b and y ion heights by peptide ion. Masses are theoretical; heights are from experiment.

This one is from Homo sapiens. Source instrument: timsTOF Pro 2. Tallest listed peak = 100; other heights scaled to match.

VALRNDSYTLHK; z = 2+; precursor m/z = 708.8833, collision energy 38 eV
284.172 73 = y2
284.197 86 = b3
669.368 12 = b6
748.399 100 = y6
919.463 79 = b8
1020.511 61 = b9
1133.570 30 = y9
1133.595 65 = b10
1270.654 30 = b11

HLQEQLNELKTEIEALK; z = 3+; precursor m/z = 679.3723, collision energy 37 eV
251.150 80 = b2
331.234 85 = y3
466.277 96 = y8^2+
508.251 11 = b4
573.361 100 = y5
636.310 49 = b5
644.361 55 = y11^2+
700.903 91 = y12^2+
702.403 71 = y6
732.378 76 = b12^2+
749.394 39 = b6
764.933 93 = y13^2+
803.451 90 = y7
853.441 54 = b14^2+
863.437 55 = b7
888.960 87 = b15^2+
893.483 79 = y15^2+
931.546 55 = y8
950.025 72 = y16^2+
992.480 37 = b8
1044.630 55 = y9
1105.564 79 = b9
1287.715 81 = y11
1400.800 42 = y12

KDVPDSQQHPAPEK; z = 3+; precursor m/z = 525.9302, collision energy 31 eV
343.198 35 = b3
373.208 34 = y3
444.245 18 = y4
511.257 31 = y9^2+
518.246 42 = b9^2+
541.298 44 = y5
555.277 16 = b5
568.770 34 = y10^2+
602.291 27 = b11^2+
617.297 100 = y11^2+
642.309 13 = b6
666.831 31 = y12^2+
678.357 33 = y6
715.339 36 = b13^2+
724.344 42 = y13^2+
770.368 23 = b7
806.416 21 = y7
898.427 21 = b8
1021.506 27 = y9
1035.485 22 = b9
1136.533 26 = y10
1233.586 14 = y11

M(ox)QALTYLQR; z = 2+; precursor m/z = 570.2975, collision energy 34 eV
347.138 56 = b3
416.262 100 = y3
561.270 79 = b5
579.325 25 = y4
680.373 44 = y5
793.457 44 = y6
864.494 60 = y7
992.552 44 = y8

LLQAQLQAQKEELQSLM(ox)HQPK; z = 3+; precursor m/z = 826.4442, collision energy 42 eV
227.175 99 = b2
355.234 60 = b3
426.271 41 = b4
509.283 57 = y4
554.330 37 = b5
613.814 41 = y10^2+
656.318 100 = y5
667.414 40 = b6
690.878 79 = b12^2+
742.382 42 = y12^2+
769.403 60 = y6
795.472 39 = b7
841.930 65 = y14^2+
856.435 85 = y7
905.959 79 = y15^2+
962.501 7 = y16^2+
984.493 54 = y8
994.568 26 = b9
1026.531 27 = y17^2+
1053.554 49 = b18^2+
1062.049 62 = y18^2+
1097.577 32 = y9
1117.583 61 = b19^2+
1126.079 29 = y19^2+
1226.620 30 = y10
1355.662 28 = y11
1380.748 6 = b12

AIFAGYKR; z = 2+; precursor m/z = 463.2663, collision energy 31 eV
303.214 8 = y2
332.197 11 = b3
403.234 4 = b4
466.277 8 = y3
523.299 29 = y4
594.336 30 = y5
741.404 100 = y6
854.488 7 = y7

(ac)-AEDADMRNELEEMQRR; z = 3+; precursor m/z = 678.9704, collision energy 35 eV
360.185 81 = y5^2+
459.279 62 = y3
481.248 66 = y7^2+
590.319 56 = y4
746.361 100 = y11^2+
803.875 69 = y12^2+
831.330 88 = b7
848.404 31 = y6
896.907 42 = y14^2+
930.896 65 = b15^2+
945.373 65 = b8
961.488 23 = y7
1074.416 28 = b9
1316.542 38 = b11